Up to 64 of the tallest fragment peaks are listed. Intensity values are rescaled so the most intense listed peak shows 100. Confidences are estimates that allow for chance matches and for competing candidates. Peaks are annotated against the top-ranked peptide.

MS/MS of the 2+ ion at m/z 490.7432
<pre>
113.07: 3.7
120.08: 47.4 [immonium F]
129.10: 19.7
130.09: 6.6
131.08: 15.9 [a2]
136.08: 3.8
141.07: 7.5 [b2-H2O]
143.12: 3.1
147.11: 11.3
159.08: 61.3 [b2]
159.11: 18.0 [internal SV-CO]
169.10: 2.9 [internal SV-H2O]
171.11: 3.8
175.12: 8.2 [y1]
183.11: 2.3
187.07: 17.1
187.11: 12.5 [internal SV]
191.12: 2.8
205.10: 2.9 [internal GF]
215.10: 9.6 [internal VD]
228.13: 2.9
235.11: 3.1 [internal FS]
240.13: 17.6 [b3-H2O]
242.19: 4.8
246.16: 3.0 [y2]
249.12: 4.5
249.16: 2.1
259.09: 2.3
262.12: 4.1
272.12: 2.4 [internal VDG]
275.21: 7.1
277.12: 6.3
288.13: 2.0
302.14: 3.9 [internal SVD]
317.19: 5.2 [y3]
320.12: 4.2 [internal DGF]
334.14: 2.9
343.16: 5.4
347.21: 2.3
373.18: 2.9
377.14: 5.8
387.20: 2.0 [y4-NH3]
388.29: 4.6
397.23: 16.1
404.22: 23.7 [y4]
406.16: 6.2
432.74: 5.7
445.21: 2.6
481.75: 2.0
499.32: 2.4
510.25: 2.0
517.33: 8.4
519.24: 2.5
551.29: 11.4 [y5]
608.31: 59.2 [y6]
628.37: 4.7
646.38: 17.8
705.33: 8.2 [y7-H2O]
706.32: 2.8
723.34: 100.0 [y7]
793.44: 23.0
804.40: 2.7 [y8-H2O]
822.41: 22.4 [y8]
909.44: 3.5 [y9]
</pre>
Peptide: ASVDGFSAAR (0.99)
Modifications: none
Chemical formula: C41H65N13O15
Cleavages seen: 9 of 9
Neutral mass: 979.472 Da
Apparently also in the isolation window: DAFEELKK (2+, m/z 490.26): y1 147.11, b2 187.07, y2 275.21, b3 334.14, y3 388.29, y4 517.33, y5 646.38, y6 793.44

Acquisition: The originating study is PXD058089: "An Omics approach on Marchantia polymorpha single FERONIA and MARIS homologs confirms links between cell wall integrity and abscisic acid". Organism(s): Marchantia polymorpha. The sample: run type: fraction series; material: thallus with rhizoids; pooled conditions: Tak-1, Tak-2, Mpfer-1, Mpmri-1; extract: strong cation exchange fractionation; fraction: SCX fraction 5. Cleavage enzyme: trypsin. Acquired on Q Exactive Plus with HCD.